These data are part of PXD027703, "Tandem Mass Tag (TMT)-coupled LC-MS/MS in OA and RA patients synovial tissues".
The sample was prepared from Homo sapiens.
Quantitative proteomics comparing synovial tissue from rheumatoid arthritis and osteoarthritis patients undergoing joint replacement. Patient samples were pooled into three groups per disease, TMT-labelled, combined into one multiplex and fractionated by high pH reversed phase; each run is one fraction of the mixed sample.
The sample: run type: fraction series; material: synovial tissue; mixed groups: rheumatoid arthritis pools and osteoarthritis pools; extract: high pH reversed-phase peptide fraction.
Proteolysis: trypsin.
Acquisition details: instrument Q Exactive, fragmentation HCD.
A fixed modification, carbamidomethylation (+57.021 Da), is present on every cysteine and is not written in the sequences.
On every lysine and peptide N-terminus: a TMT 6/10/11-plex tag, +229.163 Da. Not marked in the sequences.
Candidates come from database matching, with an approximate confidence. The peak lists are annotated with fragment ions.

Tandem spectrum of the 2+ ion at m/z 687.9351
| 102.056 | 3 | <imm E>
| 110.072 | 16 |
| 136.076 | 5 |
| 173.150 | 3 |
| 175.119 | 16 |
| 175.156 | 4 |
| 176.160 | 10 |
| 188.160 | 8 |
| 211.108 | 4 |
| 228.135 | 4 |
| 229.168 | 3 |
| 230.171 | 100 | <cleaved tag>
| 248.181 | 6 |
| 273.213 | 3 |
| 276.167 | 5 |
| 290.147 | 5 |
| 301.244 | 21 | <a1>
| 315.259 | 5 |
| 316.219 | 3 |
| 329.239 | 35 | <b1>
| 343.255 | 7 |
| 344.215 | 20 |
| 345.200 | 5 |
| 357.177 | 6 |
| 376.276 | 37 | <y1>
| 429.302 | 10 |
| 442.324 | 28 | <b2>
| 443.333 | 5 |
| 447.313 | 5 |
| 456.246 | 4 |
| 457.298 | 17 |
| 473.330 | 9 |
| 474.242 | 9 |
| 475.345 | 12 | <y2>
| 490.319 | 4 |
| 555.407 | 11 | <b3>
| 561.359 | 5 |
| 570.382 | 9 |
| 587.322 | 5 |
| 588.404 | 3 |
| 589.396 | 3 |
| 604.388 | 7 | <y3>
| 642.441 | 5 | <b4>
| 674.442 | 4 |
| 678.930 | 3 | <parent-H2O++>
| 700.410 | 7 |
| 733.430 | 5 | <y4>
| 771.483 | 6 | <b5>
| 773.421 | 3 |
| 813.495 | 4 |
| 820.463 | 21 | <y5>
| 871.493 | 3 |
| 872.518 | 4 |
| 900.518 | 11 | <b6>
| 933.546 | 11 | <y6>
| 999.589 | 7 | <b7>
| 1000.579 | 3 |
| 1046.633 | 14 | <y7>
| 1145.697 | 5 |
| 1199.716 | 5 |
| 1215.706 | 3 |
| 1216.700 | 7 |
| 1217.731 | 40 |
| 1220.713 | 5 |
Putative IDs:
* VLISEEVK (99%)
Modified residues: only the fixed ones
Calculated monoisotopic mass: 1373.8536 Da
Precursor error: +1.5 ppm
Intensity explained: 51%
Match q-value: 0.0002
Precursor neutral mass: 1373.856 Da